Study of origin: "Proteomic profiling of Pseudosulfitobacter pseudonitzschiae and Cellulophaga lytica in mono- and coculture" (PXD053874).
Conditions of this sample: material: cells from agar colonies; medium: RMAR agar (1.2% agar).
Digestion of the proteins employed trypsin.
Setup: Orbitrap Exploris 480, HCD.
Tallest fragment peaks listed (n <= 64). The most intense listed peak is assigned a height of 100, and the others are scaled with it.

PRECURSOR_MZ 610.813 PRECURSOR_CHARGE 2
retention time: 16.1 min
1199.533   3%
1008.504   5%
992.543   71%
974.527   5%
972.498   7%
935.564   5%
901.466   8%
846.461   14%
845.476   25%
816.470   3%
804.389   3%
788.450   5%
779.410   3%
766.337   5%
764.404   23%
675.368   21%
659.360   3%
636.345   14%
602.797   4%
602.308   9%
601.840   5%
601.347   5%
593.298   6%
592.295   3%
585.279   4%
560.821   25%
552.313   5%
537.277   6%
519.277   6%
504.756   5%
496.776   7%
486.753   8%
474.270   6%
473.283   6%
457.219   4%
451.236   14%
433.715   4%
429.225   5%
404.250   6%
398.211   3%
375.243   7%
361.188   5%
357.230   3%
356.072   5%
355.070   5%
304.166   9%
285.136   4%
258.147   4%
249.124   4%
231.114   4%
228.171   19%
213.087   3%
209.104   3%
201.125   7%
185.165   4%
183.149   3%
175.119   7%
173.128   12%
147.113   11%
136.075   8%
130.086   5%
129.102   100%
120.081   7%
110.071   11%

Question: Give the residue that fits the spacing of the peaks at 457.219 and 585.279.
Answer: Observed difference: 128.060. Matching residue: glutamine (Q). Residue mass: 128.059.

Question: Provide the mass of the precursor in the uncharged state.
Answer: 1219.611 Da, obtained as 2 × (m/z − 1.00728).

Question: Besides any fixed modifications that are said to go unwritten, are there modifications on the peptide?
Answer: The answer is no.

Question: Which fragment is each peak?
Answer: y1 +R 175.119 | y5 473.283 | y6 +Y 636.345 | y7 +Q 764.404 | y8 +H 901.466 | y8 2+ 451.236 | y9 +A 972.498 | y9 2+ 486.753 | y10 2+ +T 537.277 | b2 +FT 249.124 | b4 +AH 457.219 | b5 +Q 585.279 | b2-H2O 231.114 | a4 429.225 | H immonium 110.071 | F immonium 120.081 | Y immonium 136.075

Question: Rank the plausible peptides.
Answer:
#1 FTAHQYGAGLR [almost certain, 99%]